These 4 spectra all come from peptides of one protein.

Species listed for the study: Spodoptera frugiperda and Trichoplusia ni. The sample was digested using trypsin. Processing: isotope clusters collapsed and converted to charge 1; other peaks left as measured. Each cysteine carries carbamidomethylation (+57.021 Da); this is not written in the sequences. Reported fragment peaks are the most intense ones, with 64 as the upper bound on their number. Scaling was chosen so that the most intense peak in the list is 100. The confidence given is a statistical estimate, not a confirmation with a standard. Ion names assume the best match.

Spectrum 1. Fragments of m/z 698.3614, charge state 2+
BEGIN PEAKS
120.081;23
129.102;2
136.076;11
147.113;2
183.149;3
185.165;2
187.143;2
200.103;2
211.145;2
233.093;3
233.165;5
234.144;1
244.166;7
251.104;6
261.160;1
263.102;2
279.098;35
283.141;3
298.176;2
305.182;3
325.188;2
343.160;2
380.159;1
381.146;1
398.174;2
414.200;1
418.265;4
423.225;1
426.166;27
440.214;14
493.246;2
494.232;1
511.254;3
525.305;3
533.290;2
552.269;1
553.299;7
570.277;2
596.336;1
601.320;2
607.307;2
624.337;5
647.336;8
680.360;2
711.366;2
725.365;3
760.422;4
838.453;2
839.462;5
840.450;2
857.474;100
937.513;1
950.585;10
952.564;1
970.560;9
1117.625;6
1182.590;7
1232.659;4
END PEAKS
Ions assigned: {"F immonium": 120.081, "y1-H2O": 129.102, "Y immonium": 136.076, "y1": 147.113, "LP-CO internal": 183.149, "LP internal": 211.145, "FL-CO internal": 233.165, "y2": 234.144, "a2": 251.104, "FL internal": 261.160, "DF internal": 263.102, "b2": 279.098, "y3": 305.182, "PIN internal": 325.188, "IND internal": 343.160, "a3": 398.174, "NDIA internal": 414.200, "y4": 418.265, "b3": 426.166, "PIND internal": 440.214, "y5": 533.290, "PINDI internal": 553.299, "PINDIA internal": 624.337, "y6": 647.336, "y7": 760.422, "y8-H2O": 839.462, "y8-NH3": 840.450, "y8": 857.474, "y9": 970.560, "y10": 1117.625, "y11": 1232.659}
Peptide candidates:
- YDFLPINDIASK, 99%

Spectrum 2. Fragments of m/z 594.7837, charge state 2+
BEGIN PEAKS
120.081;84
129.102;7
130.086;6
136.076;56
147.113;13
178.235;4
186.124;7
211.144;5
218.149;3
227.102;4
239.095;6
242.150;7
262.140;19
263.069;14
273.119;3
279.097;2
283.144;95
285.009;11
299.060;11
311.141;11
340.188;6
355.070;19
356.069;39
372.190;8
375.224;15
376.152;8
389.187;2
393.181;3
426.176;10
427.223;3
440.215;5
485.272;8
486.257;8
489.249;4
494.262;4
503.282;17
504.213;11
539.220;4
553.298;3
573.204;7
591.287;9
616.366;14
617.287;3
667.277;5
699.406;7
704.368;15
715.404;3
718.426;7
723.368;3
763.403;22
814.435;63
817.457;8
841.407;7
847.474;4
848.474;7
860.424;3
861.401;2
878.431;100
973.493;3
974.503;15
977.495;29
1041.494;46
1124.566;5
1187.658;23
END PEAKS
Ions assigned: {"F immonium": 120.081, "y1-H2O": 129.102, "y1-NH3": 130.086, "Y immonium": 136.076, "y1": 147.113, "IQ internal": 242.150, "y2": 262.140, "DM(ox) internal": 263.069, "YD internal": 279.097, "a2": 283.144, "b2": 311.141, "y3": 375.224, "DM(ox)I internal": 376.152, "M(ox)IQ internal": 389.187, "y4-H2O": 485.272, "y4-NH3": 486.257, "y4": 503.282, "DM(ox)IQ internal": 504.213, "YDM(ox)I internal": 539.220, "b4": 573.204, "y5": 616.366, "y6-CH4SO": 699.406, "y6": 763.403, "y7-CH4SO": 814.435, "y7-H2O": 860.424, "y7-NH3": 861.401, "y7": 878.431, "y8-CH4SO": 977.495, "y8": 1041.494}
Peptide candidates:
- FYDM(ox)IQIDK, 99%

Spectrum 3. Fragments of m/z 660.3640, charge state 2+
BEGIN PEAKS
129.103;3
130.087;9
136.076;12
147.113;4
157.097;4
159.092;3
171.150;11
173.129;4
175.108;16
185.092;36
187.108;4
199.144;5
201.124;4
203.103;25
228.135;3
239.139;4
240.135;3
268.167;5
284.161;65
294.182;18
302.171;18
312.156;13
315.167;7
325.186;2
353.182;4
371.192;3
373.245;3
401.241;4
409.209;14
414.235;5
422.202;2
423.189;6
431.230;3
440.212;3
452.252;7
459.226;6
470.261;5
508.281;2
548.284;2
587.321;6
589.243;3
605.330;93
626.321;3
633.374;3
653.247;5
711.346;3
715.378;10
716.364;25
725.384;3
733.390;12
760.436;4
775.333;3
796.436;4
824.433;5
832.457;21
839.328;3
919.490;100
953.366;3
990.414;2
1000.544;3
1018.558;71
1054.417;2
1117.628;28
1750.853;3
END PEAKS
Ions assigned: {"y1-H2O": 129.103, "y1-NH3": 130.087, "y1": 147.113, "VV-CO internal": 171.150, "TV-CO internal": 173.129, "a2": 175.108, "b2-H2O": 185.092, "VS internal": 187.108, "VV internal": 199.144, "TV internal": 201.124, "b2": 203.103, "VQ internal": 228.135, "b3-H2O": 284.161, "y2": 294.182, "b3": 302.171, "PVD internal": 312.156, "SVQ internal": 315.167, "VQP internal": 325.186, "a4": 373.245, "b4": 401.241, "y3": 409.209, "VSVQ internal": 414.235, "QPVD internal": 440.212, "PVDF internal": 459.226, "b5-H2O": 470.261, "y4": 508.281, "y5-H2O": 587.321, "y5": 605.330, "y6-H2O": 715.378, "y6-NH3": 716.364, "y6": 733.390, "y7": 832.457, "y8": 919.490, "y9-H2O": 1000.544, "y9": 1018.558, "y10": 1117.628}
Peptide candidates:
- TTVVSVQPVDFK, 99%

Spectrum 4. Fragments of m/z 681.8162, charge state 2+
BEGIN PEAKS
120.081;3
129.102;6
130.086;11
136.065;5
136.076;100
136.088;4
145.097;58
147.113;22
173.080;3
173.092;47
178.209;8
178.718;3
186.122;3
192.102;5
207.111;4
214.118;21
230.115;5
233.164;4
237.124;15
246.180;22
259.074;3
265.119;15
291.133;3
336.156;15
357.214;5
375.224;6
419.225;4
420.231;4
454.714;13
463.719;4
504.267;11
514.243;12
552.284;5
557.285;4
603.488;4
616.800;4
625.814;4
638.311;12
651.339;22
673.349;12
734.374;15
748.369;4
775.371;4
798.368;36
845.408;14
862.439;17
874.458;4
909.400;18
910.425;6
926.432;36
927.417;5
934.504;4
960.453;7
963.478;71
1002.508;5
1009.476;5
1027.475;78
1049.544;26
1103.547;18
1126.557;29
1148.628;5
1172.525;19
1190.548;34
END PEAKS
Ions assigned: {"F immonium": 120.081, "y1-H2O": 129.102, "y1-NH3": 130.086, "Y immonium": 136.076, "a2": 145.097, "y1": 147.113, "b2": 173.092, "TQ internal": 230.115, "YT-CO internal": 237.124, "y2": 246.180, "YT internal": 265.119, "b3": 336.156, "y3-H2O": 357.214, "y3": 375.224, "y7-H2O²⁺": 454.714, "y7²⁺": 463.719, "y4": 504.267, "y8²⁺": 514.243, "y5": 651.339, "y6-CH4SO": 734.374, "y6": 798.368, "y7-NH3": 909.400, "y7": 926.432, "y8-CH4SO": 963.478, "y8-H2O": 1009.476, "y8": 1027.475, "y9-H2O": 1172.525, "y9": 1190.548}
Peptide candidates:
- TAYTQM(ox)FEEVK, 99%

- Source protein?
  Replication protein A subunit (LOC113498438, A0A7E5W1Q7, Trichoplusia ni).

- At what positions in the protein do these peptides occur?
  FYDMIQIDK (229-237), YDFLPINDIASK (285-296), TAYTQMFEEVK (541-551), TTVVSVQPVDFK (574-585).

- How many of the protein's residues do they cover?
  The peptides include 44 of the 603 residues of the protein (7%).